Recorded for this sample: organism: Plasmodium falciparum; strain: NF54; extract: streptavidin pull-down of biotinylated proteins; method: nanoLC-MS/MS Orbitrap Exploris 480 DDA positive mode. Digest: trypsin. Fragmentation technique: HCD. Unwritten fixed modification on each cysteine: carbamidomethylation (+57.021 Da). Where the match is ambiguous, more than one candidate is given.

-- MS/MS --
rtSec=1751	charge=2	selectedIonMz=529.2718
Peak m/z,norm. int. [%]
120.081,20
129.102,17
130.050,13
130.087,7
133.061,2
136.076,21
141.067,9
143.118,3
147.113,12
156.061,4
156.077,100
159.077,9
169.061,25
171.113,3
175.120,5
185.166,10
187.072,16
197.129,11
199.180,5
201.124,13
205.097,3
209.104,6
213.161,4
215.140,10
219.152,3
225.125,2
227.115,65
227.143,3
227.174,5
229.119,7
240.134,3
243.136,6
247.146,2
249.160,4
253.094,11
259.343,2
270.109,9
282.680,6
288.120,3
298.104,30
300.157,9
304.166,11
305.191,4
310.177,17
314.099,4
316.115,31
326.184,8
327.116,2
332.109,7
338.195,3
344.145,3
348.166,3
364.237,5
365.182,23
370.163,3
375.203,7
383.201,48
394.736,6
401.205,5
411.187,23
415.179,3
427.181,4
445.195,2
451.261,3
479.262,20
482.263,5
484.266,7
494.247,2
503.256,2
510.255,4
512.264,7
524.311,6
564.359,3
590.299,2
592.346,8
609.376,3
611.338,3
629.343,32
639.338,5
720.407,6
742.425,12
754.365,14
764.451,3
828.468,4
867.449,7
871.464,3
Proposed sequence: EGELVFGVAH
Match confidence: 0.99
Precursor mass error: +4.8 ppm | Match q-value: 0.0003 | Neutral mass: 1056.529 Da
Peak identities: y1 (156.077), y2 (227.115), y4 (383.201), y6 (629.343), b3 (316.115), b3-H2O (298.104), b2-H2O (169.061), b4-H2O (411.187), Imm-F (120.081), b2 (187.072), y7 (742.425), internal VFG (304.166), internal EL-CO (215.140), internal LV-CO (185.166), internal GEL (300.157), a2 (159.077), y3 (326.184), internal FGVA (375.203), internal EL (243.136), y2-H2O (209.104), internal LV (213.161), b5-H2O (510.255), internal VA (171.113), internal FG (205.097), y8 (871.464), a3 (288.120), internal VA-CO (143.118), internal EL-H2O (225.125), internal VF (247.146)